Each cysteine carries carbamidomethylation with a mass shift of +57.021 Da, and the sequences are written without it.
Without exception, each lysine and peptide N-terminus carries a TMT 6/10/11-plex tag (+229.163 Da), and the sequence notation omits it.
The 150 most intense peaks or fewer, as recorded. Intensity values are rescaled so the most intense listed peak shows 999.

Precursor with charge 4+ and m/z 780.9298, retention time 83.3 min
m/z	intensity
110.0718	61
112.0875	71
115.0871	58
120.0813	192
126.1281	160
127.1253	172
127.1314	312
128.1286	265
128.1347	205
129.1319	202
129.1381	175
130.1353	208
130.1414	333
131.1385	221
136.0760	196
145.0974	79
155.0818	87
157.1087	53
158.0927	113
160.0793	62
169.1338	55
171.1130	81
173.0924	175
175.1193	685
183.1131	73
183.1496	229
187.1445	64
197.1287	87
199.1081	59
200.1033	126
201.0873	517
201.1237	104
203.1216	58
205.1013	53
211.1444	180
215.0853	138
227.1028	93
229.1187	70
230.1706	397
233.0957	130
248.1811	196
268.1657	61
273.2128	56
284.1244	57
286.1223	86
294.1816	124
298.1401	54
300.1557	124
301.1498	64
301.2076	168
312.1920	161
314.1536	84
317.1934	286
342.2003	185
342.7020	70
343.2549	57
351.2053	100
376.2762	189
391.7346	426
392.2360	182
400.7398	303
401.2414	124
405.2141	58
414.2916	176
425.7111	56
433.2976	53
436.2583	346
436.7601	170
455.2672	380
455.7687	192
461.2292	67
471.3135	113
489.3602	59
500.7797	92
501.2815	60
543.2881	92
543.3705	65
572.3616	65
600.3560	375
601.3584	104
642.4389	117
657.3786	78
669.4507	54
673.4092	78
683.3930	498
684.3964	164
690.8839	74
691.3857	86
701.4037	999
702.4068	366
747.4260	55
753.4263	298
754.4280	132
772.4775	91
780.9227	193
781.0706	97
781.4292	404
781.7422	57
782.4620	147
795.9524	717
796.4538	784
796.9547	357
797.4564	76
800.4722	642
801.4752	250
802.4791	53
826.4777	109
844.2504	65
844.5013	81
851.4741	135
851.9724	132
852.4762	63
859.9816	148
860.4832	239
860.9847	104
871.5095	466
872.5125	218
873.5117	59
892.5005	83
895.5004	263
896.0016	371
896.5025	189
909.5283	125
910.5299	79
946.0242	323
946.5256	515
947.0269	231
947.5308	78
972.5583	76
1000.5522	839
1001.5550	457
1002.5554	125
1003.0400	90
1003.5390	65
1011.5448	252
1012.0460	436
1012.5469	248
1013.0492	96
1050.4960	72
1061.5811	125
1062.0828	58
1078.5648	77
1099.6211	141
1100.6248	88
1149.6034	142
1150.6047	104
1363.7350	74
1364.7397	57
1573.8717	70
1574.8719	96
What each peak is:
imm(R-NH3) 112.0875
tag reporter 126.1281
tag reporter 127.1253
tag reporter 127.1314
tag reporter 128.1286
tag reporter 128.1347
tag reporter 129.1319
tag reporter 129.1381
tag reporter 130.1353
tag reporter 130.1414
tag reporter 131.1385
int TA-CO 145.0974
int TA-H2O 155.0818
y1-H2O+ 157.1087
y1-NH3+ 158.0927
int LG 171.1130
int TA 173.0924
y1+ 175.1193
int TV-H2O 183.1131
int PL-CO 183.1496
int PE-CO 199.1081
int AQ 200.1033
int AE 201.0873
int TV 201.1237
int MT-CO 205.1013
int PL 211.1444
int MT-H2O 215.0853
int PE 227.1028
int EV 229.1187
cleaved tag 230.1706
int MT 233.0957
a1+ 273.2128
int PLT-H2O 294.1816
int PEA 298.1401
int LGE 300.1557
int TAQ 301.1498
b1+ 301.2076
int PLT 312.1920
y3+ 317.1934
b2+ 414.2916
y8++ 455.2672
y8++ iso1 455.7687
b3+ 471.3135
y5+ 543.2881
a4+ 572.3616
b4+ 600.3560
b4+ iso1 601.3584
a5+ 673.4092
b5-H2O+ 683.3930
b5-H2O+ iso1 684.3964
y13++ 690.8839
y13++ iso1 691.3857
b5+ 701.4037
b5+ iso1 702.4068
y14++ 747.4260
y7+ 753.4263
y7+ iso1 754.4280
a6+ 772.4775
y15++ 795.9524
y15++ iso1 796.4538
y15++ iso2 796.9547
y15++ iso3 797.4564
b6+ 800.4722
b6+ iso1 801.4752
b6+ iso2 802.4791
y16-NH3++ 851.4741
y16-NH3++ iso1 851.9724
y16-NH3++ iso2 852.4762
y16++ 859.9816
y16++ iso1 860.4832
y16++ iso2 860.9847
b7+ 871.5095
b7+ iso1 872.5125
b7+ iso2 873.5117
y8-NH3+ 892.5005
y17++ 895.5004
y17++ iso1 896.0016
y17++ iso2 896.5025
y8+ 909.5283
y8+ iso1 910.5299
y18++ 946.0242
y18++ iso1 946.5256
y18++ iso2 947.0269
y18++ iso3 947.5308
a8+ 972.5583
b8+ 1000.5522
b8+ iso1 1001.5550
b8+ iso2 1002.5554
y19-NH3++ 1003.0400
y19-NH3++ iso1 1003.5390
y19++ 1011.5448
y19++ iso1 1012.0460
y19++ iso2 1012.5469
y19++ iso3 1013.0492
y10-NH3+ 1078.5648
b9+ 1099.6211
b9+ iso1 1100.6248
y11-NH3+ 1149.6034
y11-NH3+ iso1 1150.6047
y13-NH3+ 1363.7350
y13-NH3+ iso1 1364.7397
y15-NH3+ 1573.8717
y15-NH3+ iso1 1574.8719
Interpretation: ALGETVAEVMTAQPLTIAADRPLPEAAR - 99%
Elemental formula: C133[13C]4H231N36[15N]O43S | Precursor error: +1.6 ppm | Bonds covered: 20 of 27 | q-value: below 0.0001 | Protein's organism: Synechococcus elongatus | Order not shown by the fragments: T16-D20, P22-L23, P24-E25

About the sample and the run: Source organism: Synechococcus elongatus PCC 7942 = FACHB-805. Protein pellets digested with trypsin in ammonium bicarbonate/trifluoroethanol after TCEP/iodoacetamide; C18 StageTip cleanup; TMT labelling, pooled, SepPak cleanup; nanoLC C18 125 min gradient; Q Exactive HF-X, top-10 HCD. The sample: strain: PCC 7942. The protease here was trypsin.